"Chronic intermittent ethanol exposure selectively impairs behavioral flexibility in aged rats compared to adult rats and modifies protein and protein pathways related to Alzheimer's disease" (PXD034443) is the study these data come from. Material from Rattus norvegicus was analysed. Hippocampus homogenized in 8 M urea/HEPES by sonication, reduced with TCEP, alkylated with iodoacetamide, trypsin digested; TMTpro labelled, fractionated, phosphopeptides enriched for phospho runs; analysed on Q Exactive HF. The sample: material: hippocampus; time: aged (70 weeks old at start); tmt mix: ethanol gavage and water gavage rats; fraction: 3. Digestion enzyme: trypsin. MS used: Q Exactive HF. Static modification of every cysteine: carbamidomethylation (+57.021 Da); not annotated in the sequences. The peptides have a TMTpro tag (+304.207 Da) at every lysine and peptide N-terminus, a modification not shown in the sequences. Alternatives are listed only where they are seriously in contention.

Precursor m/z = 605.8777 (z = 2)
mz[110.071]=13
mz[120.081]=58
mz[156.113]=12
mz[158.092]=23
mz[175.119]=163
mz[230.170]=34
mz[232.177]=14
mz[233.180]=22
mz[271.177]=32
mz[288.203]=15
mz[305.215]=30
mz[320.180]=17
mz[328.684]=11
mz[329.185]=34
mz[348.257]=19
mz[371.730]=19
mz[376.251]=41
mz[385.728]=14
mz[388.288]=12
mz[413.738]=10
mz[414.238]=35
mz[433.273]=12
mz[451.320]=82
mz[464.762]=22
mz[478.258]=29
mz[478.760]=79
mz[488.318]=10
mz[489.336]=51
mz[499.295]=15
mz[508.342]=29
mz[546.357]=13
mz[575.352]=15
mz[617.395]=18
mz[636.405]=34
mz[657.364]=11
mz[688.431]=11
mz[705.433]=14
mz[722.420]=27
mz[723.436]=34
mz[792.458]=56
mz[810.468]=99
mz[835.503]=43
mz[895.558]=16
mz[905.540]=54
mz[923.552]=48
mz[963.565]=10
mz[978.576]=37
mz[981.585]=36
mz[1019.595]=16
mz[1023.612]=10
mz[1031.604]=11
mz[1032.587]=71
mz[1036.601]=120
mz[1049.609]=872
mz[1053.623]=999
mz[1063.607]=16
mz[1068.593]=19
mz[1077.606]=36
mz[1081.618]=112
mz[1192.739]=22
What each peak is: 175.12 [y1], 288.20 [y2], 488.32 [y4], 575.35 [y5], 722.42 [y6], 835.50 [y7], 376.25 [b1], 489.34 [b2], 636.41 [b3], 723.44 [b4], 810.47 [b5], 923.55 [b6], 158.09 [y1-NH3], 271.18 [y2-NH3], 705.43 [b4-H2O], 792.46 [b5-H2O], 905.54 [b6-H2O], 348.26 [a1], 895.56 [a6], 120.08 [immonium F], 305.22 [tag ion]
Putative peptide: ALFSSLLR
Estimated confidence: secure, 99%
Close rivals: none
Molecular formula: C50[13C]7H96N12[15N]2O14
Calculated monoisotopic mass: 1209.7406 Da
Cleavages seen: 7 of 7
Protein's organism: Rattus norvegicus
Precursor neutral mass: 1209.741 Da
Residues whose order the peaks leave open: none